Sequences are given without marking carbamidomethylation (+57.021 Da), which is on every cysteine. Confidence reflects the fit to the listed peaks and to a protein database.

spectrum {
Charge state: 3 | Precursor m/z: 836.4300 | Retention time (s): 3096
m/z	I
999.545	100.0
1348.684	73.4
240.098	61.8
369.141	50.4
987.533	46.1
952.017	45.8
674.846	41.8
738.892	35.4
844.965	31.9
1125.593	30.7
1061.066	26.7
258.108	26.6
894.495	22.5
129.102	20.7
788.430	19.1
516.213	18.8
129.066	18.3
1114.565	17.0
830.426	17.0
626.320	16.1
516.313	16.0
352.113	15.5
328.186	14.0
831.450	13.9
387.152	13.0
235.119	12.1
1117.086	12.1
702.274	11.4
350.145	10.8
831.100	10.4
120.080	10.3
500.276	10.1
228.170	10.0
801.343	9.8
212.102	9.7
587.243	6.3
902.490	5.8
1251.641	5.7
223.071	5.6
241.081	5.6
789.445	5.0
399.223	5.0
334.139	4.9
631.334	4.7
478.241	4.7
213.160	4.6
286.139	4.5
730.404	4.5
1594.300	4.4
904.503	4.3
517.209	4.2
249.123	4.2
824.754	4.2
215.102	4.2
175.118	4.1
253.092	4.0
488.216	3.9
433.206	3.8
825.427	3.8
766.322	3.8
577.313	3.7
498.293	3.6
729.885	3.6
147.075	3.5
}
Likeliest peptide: EQEFADVIVKPHDPATVDEVLR
Match confidence: high
Formula: C111H175N29O37
Calculated monoisotopic mass: 2506.2704 Da
Intensity explained: 87%
Bonds covered: 18 of 21
Species: Homo sapiens
Observed mass: 2506.268 Da
Interpreted peaks: 120.080 (imm. F) | 175.118 (y1) | 213.160 (int(VI)) | 215.102 (int(DV)) | 228.170 (int(VK)) | 235.119 (int(PH)) | 240.098 (b2-H2O) | 241.081 (b2-NH3) | 253.092 (int(HD)) | 258.108 (b2) | 286.139 (int(ADV)) | 328.186 (int(DVI)) | 334.139 (int(FAD)) | 350.145 (int(PHD)) | 369.141 (b3-H2O) | 387.152 (b3) | 399.223 (int(ADVI)) | 433.206 (int(FADV)) | 478.241 (int(KPHD)) | 500.276 (y9++) | 516.213 (b4-H2O) | 516.313 (y4) | 587.243 (b5-H2O) | 626.320 (y11++) | 631.334 (y5) | 674.846 (y12++) | 702.274 (b6-H2O) | 729.885 (y13-H2O++) | 730.404 (y6) | 738.892 (y13++) | 788.430 (y14++) | 801.343 (b7-H2O) | 830.426 (precursor-H2O+++) | 831.450 (y7) | 844.965 (y15++) | 894.495 (y16++) | 902.490 (y8) | 952.017 (y17++) | 987.533 (y18++) | 999.545 (y9) | 1061.066 (y19++) | 1114.565 (y10) | 1117.086 (y20-NH3++) | 1125.593 (y20++) | 1251.641 (y11) | 1348.684 (y12)

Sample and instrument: Source organism: Homo sapiens. Peptide fragmentation: HCD.